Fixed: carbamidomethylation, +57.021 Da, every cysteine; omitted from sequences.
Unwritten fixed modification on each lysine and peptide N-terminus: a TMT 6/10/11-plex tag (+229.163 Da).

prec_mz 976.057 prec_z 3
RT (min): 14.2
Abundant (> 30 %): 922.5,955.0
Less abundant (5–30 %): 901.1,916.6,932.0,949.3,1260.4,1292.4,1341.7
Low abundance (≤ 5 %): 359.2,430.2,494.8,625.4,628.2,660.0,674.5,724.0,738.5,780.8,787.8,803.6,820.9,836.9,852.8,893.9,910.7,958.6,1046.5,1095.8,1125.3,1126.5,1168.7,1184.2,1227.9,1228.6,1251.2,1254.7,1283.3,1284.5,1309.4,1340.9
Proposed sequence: ESRQEEM(ox)NS(ph)QQEEEEM(ox)ETDAR
Estimated confidence: 0.98
Modified residues: oxidation on M7, phosphorylation on S9 and oxidation on M16; Chemical formula: C106[13C]4H178N32[15N]O54PS2; Explained intensity: 26%; Backbone bonds with an ion: 5 of 20; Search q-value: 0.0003; Protein match: Splicing factor 3B subunit 2 (SF3B2, Q13435); Taxon: Homo sapiens; Observed mass: 2925.149 Da; Order not fixed by the main ion series: E1-E5, M7-E12, E13-T18, A20-R21
Labelled peaks: 901.1 b12++ | 916.6 b13-H3PO4++ | 1292.4 b19-H3PO4++ | 660.0 b9-H3PO4++ | 1283.3 b18++ | 1340.9 b19++ | 852.8 b12-H3PO4++ | 430.2 b5++ | 494.8 b6++

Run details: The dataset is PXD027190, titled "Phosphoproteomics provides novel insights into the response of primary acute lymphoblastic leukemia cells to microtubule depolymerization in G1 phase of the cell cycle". The material is from Homo sapiens. Proteolysis was carried out with trypsin. What were the spectra measured on? Orbitrap Fusion Lumos. Fragment masses are of low resolution, good to about 0.5 m/z.